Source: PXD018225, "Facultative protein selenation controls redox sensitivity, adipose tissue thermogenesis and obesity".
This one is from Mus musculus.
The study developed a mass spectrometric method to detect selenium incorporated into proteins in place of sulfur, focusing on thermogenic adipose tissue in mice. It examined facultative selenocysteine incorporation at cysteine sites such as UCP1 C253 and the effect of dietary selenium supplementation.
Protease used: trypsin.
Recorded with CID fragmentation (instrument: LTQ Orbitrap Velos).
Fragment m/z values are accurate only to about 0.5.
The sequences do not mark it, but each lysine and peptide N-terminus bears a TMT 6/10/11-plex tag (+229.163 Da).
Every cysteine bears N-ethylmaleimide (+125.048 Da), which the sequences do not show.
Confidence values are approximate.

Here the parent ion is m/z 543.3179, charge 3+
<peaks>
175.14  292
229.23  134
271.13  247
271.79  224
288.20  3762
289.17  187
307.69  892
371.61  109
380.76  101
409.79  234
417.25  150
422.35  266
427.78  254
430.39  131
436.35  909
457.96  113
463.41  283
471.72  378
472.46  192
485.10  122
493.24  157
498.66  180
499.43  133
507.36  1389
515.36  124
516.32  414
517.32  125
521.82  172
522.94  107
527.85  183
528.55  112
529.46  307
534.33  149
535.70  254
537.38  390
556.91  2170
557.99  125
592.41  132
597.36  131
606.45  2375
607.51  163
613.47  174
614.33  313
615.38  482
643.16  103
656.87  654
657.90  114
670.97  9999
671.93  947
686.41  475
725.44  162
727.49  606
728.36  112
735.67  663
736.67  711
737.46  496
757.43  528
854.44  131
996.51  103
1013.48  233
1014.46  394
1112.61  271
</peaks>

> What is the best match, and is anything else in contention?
{"LRDQEAAVVELR": 0.99}

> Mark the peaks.
y1 = 175.14 | y2 = 288.20 | y4 = 516.32 | y5 = 615.38 | y6 = 686.41 | y7 = 757.43 | y9 = 1014.46 | b3 = 614.33 | b3(2+) = 307.69 | b5(2+) = 436.35 | b6(2+) = 471.72 | b7 = 1013.48 | b7(2+) = 507.36 | b8 = 1112.61 | b8(2+) = 556.91 | b9(2+) = 606.45 | b10(2+) = 670.97 | b11(2+) = 727.49 | y2-NH3 = 271.13 | precursor-H2O(3+) = 537.38 | y4 isotope = 517.32